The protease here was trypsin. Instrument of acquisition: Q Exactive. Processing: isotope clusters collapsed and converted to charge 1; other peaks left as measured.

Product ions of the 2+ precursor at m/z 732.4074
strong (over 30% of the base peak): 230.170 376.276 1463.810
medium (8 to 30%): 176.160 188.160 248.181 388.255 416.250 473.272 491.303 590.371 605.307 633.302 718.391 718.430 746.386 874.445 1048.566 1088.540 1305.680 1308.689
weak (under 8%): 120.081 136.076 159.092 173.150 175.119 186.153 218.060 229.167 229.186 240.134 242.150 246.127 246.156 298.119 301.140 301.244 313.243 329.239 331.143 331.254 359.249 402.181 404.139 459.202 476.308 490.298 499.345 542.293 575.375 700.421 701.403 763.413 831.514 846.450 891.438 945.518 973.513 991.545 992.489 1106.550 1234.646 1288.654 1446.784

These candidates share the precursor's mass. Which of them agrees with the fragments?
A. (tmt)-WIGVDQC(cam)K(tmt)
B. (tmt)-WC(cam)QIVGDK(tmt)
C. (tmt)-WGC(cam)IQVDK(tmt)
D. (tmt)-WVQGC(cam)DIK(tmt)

(C)
Matches among the b and y ions: 4 for A, 6 for B, 14 for C and 4 for D.

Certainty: 0.99
Peak annotations:
159.092: immonium W
218.060: int(GC(cam))
230.170: intact tag
242.150: int(IQ)
331.143: int(GC(cam)I)
359.249: y1-NH3
376.276: y1
388.255: a1
402.181: int(C(cam)IQ)
416.250: b1
459.202: int(GC(cam)IQ)
473.272: b2
491.303: y2
590.371: y3
605.307: a3
633.302: b3
700.421: y4-H2O
701.403: y4-NH3
718.391: a4
718.430: y4
746.386: b4
831.514: y5
846.450: a5
874.445: b5
945.518: a6
973.513: b6
991.545: y6
1048.566: y7
1088.540: b7
1463.810: precursor